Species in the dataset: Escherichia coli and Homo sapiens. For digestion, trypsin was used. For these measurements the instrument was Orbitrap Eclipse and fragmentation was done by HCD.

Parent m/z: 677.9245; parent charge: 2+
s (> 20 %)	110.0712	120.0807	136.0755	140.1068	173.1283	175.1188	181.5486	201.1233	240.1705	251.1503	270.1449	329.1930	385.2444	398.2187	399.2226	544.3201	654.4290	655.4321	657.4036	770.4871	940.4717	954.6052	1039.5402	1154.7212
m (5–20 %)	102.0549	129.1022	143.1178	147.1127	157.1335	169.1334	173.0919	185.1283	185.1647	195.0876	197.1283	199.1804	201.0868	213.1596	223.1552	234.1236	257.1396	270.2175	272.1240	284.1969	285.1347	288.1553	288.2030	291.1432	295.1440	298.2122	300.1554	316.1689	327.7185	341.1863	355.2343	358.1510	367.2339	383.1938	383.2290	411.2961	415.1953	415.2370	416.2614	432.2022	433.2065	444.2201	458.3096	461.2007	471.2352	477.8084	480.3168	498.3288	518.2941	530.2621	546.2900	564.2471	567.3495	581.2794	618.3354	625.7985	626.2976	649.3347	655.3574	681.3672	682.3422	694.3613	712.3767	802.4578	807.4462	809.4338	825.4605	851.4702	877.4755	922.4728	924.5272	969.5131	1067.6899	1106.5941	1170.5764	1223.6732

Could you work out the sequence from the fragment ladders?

For the precursor at m/z 677.9245 in charge state 2+, the neutral mass is 1353.834 Da.

y series, read from the C-terminus, beginning at water plus a proton (19.018):
y1 175.1188: +156.1010 = R
y2 288.2030: +113.0842 = L/I
y3 416.2614: +128.0584 = Q
y4 544.3201: +128.0587 = Q
y5 657.4036: +113.0835 = L/I
y6 770.4871: +113.0835 = L/I
y 954.6052: +184.1181 = a gap that fits A + L/I (order open)
y 1067.6899: +113.0847 = L/I
y 1154.7212: +87.0313 = S
Interval from the last y ion to the full peptide (MH+): 200.12 = a gap that fits L/I + S, or T + V (order open)

b series (read from the N-terminus; start 1.007, a proton):
b2 201.1233: +200.1160 = a gap that fits L/I + S, or T + V (order open)
b3 288.1553: +87.0320 = S

From these steps alone: <gap 200.1160>SL<gap 184.1181>LLQQLR. Each L may be isoleucine.

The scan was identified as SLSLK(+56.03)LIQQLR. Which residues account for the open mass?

200.1160 = SL (calculated 200.116)
184.1181 = K(+56.03) (calculated 184.121)
Peptide mass: 1353.834 Da (calculated).

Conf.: strong
Identified fragments: 173.13 is a2 | 175.12 is y1 | 201.12 is b2 | 270.14 is b3-H2O | 288.16 is b3 | 288.20 is y2 | 355.23 is internal-LIQ | 367.23 is internal-SLK(+56.03)-H2O | 383.23 is b4-H2O | 385.24 is internal-SLK(+56.03) | 411.30 is internal-LK(+56.03)L | 416.26 is y3 | 477.81 is y7^2 | 498.33 is internal-LSLK(+56.03) | 544.32 is y4 | 567.35 is b5-H2O | 657.40 is y5 | 770.49 is y6 | 954.61 is y7 | 1067.69 is y8 | 1154.72 is y9